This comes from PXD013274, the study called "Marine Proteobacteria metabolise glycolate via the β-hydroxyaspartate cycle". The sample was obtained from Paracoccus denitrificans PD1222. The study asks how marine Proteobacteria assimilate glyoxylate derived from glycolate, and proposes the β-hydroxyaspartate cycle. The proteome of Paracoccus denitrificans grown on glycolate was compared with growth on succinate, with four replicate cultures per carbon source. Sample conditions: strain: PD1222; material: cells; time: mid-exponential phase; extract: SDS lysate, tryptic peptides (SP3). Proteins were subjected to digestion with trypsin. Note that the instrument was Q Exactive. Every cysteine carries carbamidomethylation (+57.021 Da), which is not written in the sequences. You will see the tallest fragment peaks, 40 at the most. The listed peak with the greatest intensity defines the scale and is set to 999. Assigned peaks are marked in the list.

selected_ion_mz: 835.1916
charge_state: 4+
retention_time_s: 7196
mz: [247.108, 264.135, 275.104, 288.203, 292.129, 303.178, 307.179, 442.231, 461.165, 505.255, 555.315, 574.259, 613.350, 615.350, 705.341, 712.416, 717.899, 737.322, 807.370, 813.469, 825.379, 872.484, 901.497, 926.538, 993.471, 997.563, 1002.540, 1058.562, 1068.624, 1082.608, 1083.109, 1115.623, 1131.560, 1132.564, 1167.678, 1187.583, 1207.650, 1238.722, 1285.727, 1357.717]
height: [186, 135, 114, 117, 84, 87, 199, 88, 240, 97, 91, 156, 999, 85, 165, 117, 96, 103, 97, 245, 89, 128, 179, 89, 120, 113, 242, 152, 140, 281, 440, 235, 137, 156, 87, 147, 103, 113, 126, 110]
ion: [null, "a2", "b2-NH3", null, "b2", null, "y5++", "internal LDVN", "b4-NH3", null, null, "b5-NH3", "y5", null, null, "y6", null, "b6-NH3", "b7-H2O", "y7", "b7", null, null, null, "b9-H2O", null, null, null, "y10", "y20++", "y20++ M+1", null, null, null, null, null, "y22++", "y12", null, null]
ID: QYEGLYAVSYPILDVNHHAVAALTVPMLPR (fairly confident)
Theoretical neutral mass: 3336.7329 Da
Matched intensity: 58%
Bonds covered: 9 of 29
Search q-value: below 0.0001
Species: Paracoccus denitrificans
Measured neutral mass: 3336.737 Da
Stretches of unproven order: Q1-Y2, E3-A7, S9-Y10, P11-H18, A19-V20, A21-L23, P26-R30